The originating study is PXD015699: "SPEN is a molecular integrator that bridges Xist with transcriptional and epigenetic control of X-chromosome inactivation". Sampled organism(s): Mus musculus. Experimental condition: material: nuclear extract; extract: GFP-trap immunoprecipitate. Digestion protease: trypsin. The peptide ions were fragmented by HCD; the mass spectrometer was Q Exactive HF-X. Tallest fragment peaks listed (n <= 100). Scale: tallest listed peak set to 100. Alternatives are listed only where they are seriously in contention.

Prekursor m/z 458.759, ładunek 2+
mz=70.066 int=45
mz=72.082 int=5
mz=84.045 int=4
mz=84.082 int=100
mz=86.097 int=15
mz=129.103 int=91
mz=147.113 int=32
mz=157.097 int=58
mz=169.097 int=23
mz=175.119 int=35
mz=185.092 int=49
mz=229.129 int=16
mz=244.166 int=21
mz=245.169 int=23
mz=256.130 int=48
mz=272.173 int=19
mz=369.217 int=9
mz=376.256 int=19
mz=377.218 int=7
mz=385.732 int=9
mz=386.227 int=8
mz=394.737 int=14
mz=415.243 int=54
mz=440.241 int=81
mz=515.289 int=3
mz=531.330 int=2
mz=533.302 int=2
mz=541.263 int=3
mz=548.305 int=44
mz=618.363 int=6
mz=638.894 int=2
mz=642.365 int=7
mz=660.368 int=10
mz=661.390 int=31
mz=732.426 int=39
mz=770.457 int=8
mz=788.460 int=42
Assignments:
y1	147.113
y3	376.256
y5	548.305
y6	661.390
y7	732.426
y8++	415.243
b2	185.092
b3	256.130
b4	369.217
b6	541.263
y1-H2O	129.103
a2	157.097
int(PA)	169.097
Imm-P	70.066
Imm-K-NH3	84.082
Imm-L/I	86.097
Suggested sequence: SPALGDTKK (prob. 0.99)
Mods: none
Calculated monoisotopic mass: 915.5025 Da
Bonds covered: 6 of 8
Protein match: DNA mismatch repair protein Msh6 (Msh6, P54276)
Neutral mass: 915.503 Da